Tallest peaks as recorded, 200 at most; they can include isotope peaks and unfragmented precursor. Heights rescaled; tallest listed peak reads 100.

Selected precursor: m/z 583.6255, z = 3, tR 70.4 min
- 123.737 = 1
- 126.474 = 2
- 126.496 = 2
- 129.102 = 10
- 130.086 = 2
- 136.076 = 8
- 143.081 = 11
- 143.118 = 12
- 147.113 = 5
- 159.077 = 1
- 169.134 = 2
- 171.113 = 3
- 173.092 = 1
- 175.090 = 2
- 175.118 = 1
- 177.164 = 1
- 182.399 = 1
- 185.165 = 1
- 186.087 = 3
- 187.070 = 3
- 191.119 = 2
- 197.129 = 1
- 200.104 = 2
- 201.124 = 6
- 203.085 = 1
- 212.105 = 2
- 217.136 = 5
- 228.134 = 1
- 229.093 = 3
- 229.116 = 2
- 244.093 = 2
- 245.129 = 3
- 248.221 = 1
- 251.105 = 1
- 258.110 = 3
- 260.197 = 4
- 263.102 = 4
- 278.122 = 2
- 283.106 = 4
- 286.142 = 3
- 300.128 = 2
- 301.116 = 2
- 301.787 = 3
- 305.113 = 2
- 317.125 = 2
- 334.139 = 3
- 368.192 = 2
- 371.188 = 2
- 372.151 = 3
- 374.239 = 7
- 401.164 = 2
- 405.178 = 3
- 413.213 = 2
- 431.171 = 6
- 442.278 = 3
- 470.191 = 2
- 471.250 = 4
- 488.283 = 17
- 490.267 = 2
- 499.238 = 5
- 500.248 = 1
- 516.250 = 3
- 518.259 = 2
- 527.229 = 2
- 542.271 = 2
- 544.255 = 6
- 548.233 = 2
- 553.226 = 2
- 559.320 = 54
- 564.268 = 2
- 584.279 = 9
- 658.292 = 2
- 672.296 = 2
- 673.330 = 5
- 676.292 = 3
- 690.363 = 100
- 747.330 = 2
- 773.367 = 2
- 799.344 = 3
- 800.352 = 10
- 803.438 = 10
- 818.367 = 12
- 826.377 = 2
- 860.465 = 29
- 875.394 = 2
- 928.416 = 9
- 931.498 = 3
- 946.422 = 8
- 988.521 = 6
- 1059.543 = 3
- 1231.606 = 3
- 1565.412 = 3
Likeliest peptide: AAFDLGDAGAGIMANNLK
Posterior probability: 0.99
Modified residues: none
Calculated mass: 1747.8563 Da
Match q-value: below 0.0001
From protein: Amine oxidase (SMACR_08598, A0A8S8ZVK4)
Protein positions: 354-371
Species: Sordaria macrospora
Observed mass: 1747.855 Da
Residues the ladder does not order: F3-D4, G6-A8
Peak assignments: 129.102: y1-H2O, 130.086: y1-NH3, 143.081: b2, 143.118: internal-LG-CO, 147.113: y1, 159.077: internal-DA-CO, 171.113: internal-LG, 175.090: internal-MA-CO, 186.087: internal-AN, 187.070: internal-DA, 200.104: internal-AGA, 201.124: internal-DL-CO, 203.085: internal-MA, 217.136: internal-IM-CO, 228.134: internal-NL, 229.093: internal-NN, 229.116: internal-DL, 244.093: internal-GDA, 245.129: internal-IM, 260.197: y2, 263.102: internal-FD, 300.128: internal-ANN, 317.125: internal-MAN, 334.139: internal-AFD, 374.239: y3, 401.164: internal-DLGD, 405.178: b4, 413.213: internal-ANNL, 431.171: internal-MANN, 471.250: y4-NH3, 488.283: y4, 490.267: a5, 500.248: b5-H2O, 518.259: b5, 559.320: y5, 672.296: b7-H2O, 673.330: y6-NH3, 690.363: y6, 800.352: b9-H2O, 803.438: y7, 818.367: b9, 860.465: y8, 928.416: b11-H2O, 931.498: y9, 946.422: b11, 988.521: y10, 1231.606: y13

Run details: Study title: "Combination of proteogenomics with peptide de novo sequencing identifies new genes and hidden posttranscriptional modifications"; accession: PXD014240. This sample is of Sordaria macrospora origin. Sample conditions: strain: R19027 (wild type); genotype: wild type; genome: PRJNA391581; material: mycelium; time: 7 days; medium: BMM liquid medium; method: trypsin digestion, pH 8. Proteins were subjected to digestion with trypsin.